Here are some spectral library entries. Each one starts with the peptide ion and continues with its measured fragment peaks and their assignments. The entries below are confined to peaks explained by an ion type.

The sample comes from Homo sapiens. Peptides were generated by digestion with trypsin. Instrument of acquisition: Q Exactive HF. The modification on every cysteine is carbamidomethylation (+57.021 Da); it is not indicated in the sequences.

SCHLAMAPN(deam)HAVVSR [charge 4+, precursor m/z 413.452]
133.043=40 <imm. C(cam)>
158.093=9 <y(1)-NH3>
175.091=12 <int. AM-CO>
175.119=39 <y(1)>
203.086=10 <int. AM>
213.088=20 <int. PN(deam)>
251.150=10 <int. HL>
262.151=13 <y(2)>
298.097=19 <int. CH>
334.696=30 <y(6)++>
350.145=15 <int. PN(deam)H>
361.219=36 <y(3)>
367.117=14 <b(3)-H2O>
383.205=11 <y(7)-H2O++>
385.126=40 <b(3)>
392.209=14 <y(7)++>
421.184=12 <int. APN(deam)H>
431.729=26 <y(8)-H2O++>
440.735=36 <y(8)++>
460.288=56 <y(4)>
470.218=10 <a(4)>
476.254=9 <y(9)++>
498.211=58 <b(4)>
531.324=100 <y(5)>
541.254=12 <a(5)>
551.242=10 <b(5)-H2O>
569.251=80 <b(5)>
668.382=38 <y(6)>
700.283=21 <b(6)>
783.410=38 <y(7)>
880.460=9 <y(8)>
Match probability: 99%

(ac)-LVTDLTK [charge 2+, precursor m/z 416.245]
72.081=9 <imm. V>
74.060=3 <imm. T>
84.081=8 <imm. K-NH3>
86.097=47 <imm. L/I>
128.107=100 <a(1)>
129.102=15 <y(1)-H2O>
130.087=6 <y(1)-NH3>
147.113=12 <y(1)>
156.102=1 <b(1)>
173.129=1 <int. VT-CO>
201.124=11 <int. VT>
215.139=2 <int. LT>
217.082=4 <int. TD>
227.176=37 <a(2)>
230.150=3 <y(2)-H2O>
237.160=3 <b(2)-H2O>
248.160=18 <y(2)>
255.171=5 <b(2)>
298.140=1 <int. VTD-H2O>
312.154=1 <int. TDL-H2O>
316.151=3 <int. VTD>
330.168=4 <int. TDL>
343.236=1 <y(3)-H2O>
361.245=12 <y(3)>
429.233=2 <int. VTDL>
431.212=4 <int. TDLT>
471.244=3 <b(4)>
476.271=5 <y(4)>
559.312=3 <y(5)-H2O>
577.318=29 <y(5)>
658.377=2 <y(6)-H2O>
676.389=9 <y(6)>
Match probability: 90%